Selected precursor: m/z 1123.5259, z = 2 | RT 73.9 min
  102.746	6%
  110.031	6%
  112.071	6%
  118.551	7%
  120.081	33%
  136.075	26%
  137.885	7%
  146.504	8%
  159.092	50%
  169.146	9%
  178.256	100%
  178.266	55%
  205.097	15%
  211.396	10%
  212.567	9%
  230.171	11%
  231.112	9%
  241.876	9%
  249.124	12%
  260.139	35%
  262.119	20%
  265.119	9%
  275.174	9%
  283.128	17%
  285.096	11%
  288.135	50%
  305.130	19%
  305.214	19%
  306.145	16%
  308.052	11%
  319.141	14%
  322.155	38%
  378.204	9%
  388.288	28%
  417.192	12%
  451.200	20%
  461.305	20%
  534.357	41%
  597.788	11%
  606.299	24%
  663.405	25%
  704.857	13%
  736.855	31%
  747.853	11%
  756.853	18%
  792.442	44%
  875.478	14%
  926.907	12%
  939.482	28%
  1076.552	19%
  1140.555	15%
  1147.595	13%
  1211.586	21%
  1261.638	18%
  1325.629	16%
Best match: TK(tmtpro)EEM(ox)SNANFGFTWYT, 0.99
Formula: C95[13C]7H145N21[15N]2O32S
Theoretical neutral mass: 2245.0322 Da
Matched intensity: 53%
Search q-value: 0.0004
Precursor neutral mass: 2245.037 Da
Order not shown by the fragments: T1-K2, S6-N7, G11-W14, Y15-T16
Annotated peaks:
283.128	y2 +YT
534.357	b2 +TK(tmtpro)
663.405	b3 +E
792.442	b4 +E
939.482	b5 +M(ox)
1140.555	b7 +SN
1211.586	b8 +A
606.299	b8++
1325.629	b9 +N
736.855	b10++ +F
265.119	y2-H2O
451.200	y3-H2O
875.478	b5-CH4SO
1076.552	b7-CH4SO
1147.595	b8-CH4SO
597.788	b8-NH3++
1261.638	b9-CH4SO
756.853	b11-NH3++
288.135	internal-GFT-H2O
306.145	internal-GFT
319.141	internal-NFG
120.081	imm(F)
136.075	imm(Y)
159.092	imm(W)
305.214	tag ion

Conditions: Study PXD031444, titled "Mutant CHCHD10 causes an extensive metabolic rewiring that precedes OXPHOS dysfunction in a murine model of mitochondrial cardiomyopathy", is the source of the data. The sample is from Mus musculus. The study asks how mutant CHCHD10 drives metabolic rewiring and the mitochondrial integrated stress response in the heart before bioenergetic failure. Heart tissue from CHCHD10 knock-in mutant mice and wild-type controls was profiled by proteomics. Experimental condition: material: heart. The peptides come from proteins digested with trypsin. Fragment spectra were generated by HCD and measured on Orbitrap Fusion Lumos.